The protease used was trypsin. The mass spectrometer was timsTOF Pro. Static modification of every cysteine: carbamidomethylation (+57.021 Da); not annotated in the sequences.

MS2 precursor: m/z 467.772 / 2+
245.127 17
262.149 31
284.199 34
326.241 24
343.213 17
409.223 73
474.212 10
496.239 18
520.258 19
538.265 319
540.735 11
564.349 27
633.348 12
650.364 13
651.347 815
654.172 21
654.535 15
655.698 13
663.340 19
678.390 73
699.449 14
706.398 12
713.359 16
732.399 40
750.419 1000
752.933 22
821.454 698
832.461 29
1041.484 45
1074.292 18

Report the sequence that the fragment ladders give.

The precursor at m/z 467.772 with charge 2+ has a neutral mass of 933.529 Da.

Reading the y ions from the C-terminus, with water plus a proton (19.018) as the start:
y2 262.149: +243.131 = a mass that would fit D + K, or R + S
y3 409.223: +147.074 = F
y4 538.265: +129.042 = E
y5 651.347: +113.082 = L/I
y6 750.419: +99.072 = V
y7 821.454: +71.035 = A
Remaining mass between the last y ion and MH+: 113.08 = L/I

That gives LAVLEF<gap 243.131>; these steps do not settle the rest. Each L may be isoleucine.

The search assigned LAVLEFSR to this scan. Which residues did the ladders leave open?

SR weighs 243.133, for the gap of 243.131.
Its calculated mass is 933.528 Da, and the precursor gives 933.529.

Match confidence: near certain
Assigned peaks:
* 750.419 = y6
* 651.347 = y5
* 821.454 = y7
* 538.265 = y4
* 409.223 = y3
* 732.399 = y6-H2O
* 284.199 = b3
* 262.149 = y2
* 520.258 = y4-H2O
* 245.127 = y2-NH3
* 633.348 = y5-H2O